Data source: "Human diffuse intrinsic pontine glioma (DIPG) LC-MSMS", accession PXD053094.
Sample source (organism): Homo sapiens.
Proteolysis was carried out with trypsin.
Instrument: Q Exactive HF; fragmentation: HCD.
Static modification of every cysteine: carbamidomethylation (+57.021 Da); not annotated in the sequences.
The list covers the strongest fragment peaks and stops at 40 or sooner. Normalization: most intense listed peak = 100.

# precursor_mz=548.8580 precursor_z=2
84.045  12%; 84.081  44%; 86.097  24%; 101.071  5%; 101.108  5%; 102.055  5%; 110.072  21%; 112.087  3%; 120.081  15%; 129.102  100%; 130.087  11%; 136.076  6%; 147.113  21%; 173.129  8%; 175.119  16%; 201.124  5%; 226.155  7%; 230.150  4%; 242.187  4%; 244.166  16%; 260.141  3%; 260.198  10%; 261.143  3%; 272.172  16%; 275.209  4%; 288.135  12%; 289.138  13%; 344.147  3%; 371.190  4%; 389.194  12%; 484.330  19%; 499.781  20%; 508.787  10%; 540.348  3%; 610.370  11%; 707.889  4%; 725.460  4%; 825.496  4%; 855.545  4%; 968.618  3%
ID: KLEQLIKPK (prob. 99%)
Calculated monoisotopic mass: 1095.7016 Da; Mass error: -0.1 ppm; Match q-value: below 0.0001; Protein match: Sacsin (SACS, Q9NZJ4); Organism: Homo sapiens; Measured neutral mass: 1095.701 Da
Fragment assignments: y1 = 147.11 | y2 = 244.17 | y8 = 968.62 | b2 = 242.19 | b6 = 725.46 | y1-H2O = 129.10 | y1-NH3 = 130.09 | y2-H2O = 226.16 | a1 = 101.11 | p-NH3 2+ = 540.35 | imm E-H2O = 84.05 | imm K-NH3 = 84.08 | imm L/I = 86.10 | imm Q = 101.07 | imm E = 102.06